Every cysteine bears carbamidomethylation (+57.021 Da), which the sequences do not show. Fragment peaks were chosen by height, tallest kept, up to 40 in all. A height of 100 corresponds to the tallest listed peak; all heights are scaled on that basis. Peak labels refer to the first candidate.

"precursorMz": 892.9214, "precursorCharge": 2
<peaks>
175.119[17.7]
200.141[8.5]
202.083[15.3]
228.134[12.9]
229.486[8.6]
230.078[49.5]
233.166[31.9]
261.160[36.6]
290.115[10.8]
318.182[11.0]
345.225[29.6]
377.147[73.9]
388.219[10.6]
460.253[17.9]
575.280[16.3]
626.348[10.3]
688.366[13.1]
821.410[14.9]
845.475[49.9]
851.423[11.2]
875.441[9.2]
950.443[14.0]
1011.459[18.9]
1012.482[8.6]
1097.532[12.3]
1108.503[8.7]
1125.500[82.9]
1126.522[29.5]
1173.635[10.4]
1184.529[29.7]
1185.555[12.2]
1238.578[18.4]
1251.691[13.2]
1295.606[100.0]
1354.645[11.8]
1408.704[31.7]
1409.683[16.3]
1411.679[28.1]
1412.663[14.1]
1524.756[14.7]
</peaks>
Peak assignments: 175.119 -> y1, 200.141 -> int. IN-CO, 202.083 -> a2, 228.134 -> int. IN, 230.078 -> b2, 233.166 -> int. FL-CO, 261.160 -> int. FL, 318.182 -> int. FLG, 345.225 -> y3, 377.147 -> b3, 460.253 -> y4, 575.280 -> y5, 688.366 -> y6, 851.423 -> y7, 1011.459 -> y8, 1125.500 -> y9, 1238.578 -> y10, 1295.606 -> y11, 1408.704 -> y12
Top candidate: NDFLGINCYIDDIGR
Assignment confidence: 99%
Also possible: nothing close
Formula: C77H117N21O26S
Residues the ladder does not order: N1-D2, I13-G14

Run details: Peptides were produced with trypsin as the protease. MS/MS fragmentation: HCD.